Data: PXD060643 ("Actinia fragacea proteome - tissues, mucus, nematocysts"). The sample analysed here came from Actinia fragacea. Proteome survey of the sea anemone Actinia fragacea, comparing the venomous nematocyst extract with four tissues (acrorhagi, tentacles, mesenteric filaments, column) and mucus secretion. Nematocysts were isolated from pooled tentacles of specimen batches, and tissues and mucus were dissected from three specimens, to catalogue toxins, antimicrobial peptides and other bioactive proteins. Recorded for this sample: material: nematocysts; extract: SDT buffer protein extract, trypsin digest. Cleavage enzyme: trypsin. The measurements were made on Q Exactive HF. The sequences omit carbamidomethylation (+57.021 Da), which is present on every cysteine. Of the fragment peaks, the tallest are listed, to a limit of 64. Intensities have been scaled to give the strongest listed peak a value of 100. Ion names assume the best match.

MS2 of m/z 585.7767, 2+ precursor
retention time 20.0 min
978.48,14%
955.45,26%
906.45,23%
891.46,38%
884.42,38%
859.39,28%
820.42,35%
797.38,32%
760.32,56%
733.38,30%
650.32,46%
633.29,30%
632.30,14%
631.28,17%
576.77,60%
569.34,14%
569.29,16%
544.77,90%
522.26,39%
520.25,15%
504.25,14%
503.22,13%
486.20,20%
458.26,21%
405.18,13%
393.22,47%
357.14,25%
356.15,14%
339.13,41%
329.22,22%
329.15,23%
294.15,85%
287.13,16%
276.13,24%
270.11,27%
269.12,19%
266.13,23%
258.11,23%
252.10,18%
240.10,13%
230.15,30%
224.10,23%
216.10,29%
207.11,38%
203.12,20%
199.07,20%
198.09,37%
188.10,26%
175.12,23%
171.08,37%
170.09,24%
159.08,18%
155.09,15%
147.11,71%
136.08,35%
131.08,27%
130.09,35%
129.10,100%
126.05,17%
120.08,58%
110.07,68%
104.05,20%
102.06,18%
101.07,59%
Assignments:
  147.11 y1 +K
  294.15 y2 +M(+15.99)
  393.22 y3 +V
  522.26 y4 +E
  650.32 y5 +Q
  797.38 y6 +F
  884.42 y7 +S
  955.45 y8 +A
  216.10 b2 +QS
  287.13 b3 +A
  129.10 y1-18
  130.09 y1-17
  230.15 y2-64
  276.13 y2-18
  329.22 y3-64
  458.26 y4-64
  504.25 y4-18
  632.30 y5-18
  633.29 y5-17
  733.38 y6-64
  820.42 y7-64
  891.46 y8-64
  978.48 y9-64
  198.09 b2-18
  199.07 b2-17
  269.12 b3-18
  270.11 b3-17
  356.15 b4-18
  357.14 b4-17
  503.22 b5-18
  631.28 b6-18
  760.32 b7-18
  859.39 b8-18
  101.07 a1
  188.10 a2
  576.77 parent-18^2
  131.08 internal SA-28
  159.08 internal SA
  240.10 internal QE-18
  258.11 internal QE
  405.18 internal FQE
  102.06 imm E
  104.05 imm M
  120.08 imm F
Assignment: QSASFQEVM(+15.99)K
Certainty: 99%
Mods: oxidation on M9
Formula: C49H79N13O18S
Calculated mass: 1169.5387 Da
Matched intensity: 71%
Cleavages seen: 8 of 9
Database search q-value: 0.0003
Protein: Uncharacterized protein LOC116287358 isoform X1 (LOC116287358, A0A6P8H366)
Protein positions: 81-90
Measured neutral mass: 1169.539 Da
Order not fixed by the main ion series: Q1-S2